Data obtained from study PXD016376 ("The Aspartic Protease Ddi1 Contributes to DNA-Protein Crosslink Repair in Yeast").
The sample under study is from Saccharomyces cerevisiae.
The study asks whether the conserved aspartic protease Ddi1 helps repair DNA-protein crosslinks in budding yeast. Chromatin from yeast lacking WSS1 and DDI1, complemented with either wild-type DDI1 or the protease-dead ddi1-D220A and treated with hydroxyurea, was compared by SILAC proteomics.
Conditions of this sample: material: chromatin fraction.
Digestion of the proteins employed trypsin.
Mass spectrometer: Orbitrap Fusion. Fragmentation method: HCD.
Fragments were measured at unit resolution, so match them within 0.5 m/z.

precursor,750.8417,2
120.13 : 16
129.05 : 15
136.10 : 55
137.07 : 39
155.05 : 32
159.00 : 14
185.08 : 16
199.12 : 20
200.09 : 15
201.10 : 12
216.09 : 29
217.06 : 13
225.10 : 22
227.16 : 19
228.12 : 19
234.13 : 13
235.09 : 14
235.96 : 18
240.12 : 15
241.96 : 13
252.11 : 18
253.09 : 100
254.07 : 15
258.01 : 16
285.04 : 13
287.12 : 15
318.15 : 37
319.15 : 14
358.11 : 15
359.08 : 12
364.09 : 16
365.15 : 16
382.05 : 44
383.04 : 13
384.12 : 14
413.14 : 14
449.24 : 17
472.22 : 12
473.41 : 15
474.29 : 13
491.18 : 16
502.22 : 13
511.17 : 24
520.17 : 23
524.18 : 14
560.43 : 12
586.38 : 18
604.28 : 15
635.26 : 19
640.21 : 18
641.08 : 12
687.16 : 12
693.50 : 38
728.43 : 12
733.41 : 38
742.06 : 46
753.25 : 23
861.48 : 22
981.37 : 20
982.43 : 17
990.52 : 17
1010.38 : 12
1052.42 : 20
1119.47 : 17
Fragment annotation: 155.05 (y1+ +K(+8)), 318.15 (y2+ +Y), 449.24 (y3+ +M), 520.17 (y4+ +A), 635.26 (y5+ +D), 861.48 (y7+ +LI), 990.52 (y8+ +E), 1119.47 (y9+ +E), 560.43 (y9++), 693.50 (y11++ +HE), 253.09 (b2+ +DH), 382.05 (b3+ +E), 511.17 (b4+ +E), 640.21 (b5+ +E), 753.25 (b6+ +L), 981.37 (b8+ +ID), 1052.42 (b9+ +A), 502.22 (y4-H2O+), 235.09 (b2-H2O+), 364.09 (b3-H2O+), 225.10 (a2+), 742.06 (p-H2O++), 136.10 (immonium Y), 383.04 (b3+ isotope)
Possible sequences:
* DHEEELIDAMYK(+8): 99%
PTMs: a heavy SILAC label on K12
Chemical formula: C58[13C]6H97N13[15N]2O24S
Error: -0.3 ppm
Matched intensity: 50%
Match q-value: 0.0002
Protein: Fatty aldehyde dehydrogenase HFD1 (HFD1, Q04458)
Neutral mass: 1499.669 Da
Stretches of unproven order: none